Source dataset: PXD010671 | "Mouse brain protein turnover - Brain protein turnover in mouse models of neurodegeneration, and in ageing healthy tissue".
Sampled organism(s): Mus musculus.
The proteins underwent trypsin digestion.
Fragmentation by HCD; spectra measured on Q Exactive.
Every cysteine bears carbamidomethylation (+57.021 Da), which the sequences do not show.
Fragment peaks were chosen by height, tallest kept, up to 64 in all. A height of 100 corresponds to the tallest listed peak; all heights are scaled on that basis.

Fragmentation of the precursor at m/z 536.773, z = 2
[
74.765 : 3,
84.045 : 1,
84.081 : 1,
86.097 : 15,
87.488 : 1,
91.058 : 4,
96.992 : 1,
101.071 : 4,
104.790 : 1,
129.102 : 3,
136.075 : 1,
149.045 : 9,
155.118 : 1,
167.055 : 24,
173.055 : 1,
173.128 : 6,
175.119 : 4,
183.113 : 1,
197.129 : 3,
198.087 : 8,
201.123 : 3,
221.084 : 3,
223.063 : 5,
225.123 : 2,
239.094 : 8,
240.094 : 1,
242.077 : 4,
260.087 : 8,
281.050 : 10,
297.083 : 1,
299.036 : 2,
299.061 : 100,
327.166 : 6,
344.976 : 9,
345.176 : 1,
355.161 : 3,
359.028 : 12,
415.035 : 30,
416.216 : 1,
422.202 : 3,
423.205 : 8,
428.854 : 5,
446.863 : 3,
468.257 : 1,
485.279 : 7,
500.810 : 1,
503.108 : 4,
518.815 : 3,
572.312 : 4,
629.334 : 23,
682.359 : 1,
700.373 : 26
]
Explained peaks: 700.373 is y7; 629.334 is y6; 86.097 is imm. L/I; 260.087 is b3; 485.279 is y4; 242.077 is b3-H2O; 175.119 is y1; 572.312 is y5; 355.161 is b4-H2O; 682.359 is y7-H2O; 468.257 is y4-NH3; 173.055 is b2
Interpretation: GDSLAGSPVNR
Assignment confidence: 99%
Competing matches: none close
Monoisotopic mass: 1071.5309 Da
Explained intensity: 25%
Protein: Metal transporter (Cnnm1, A0A286YDL2)
Species: Mus musculus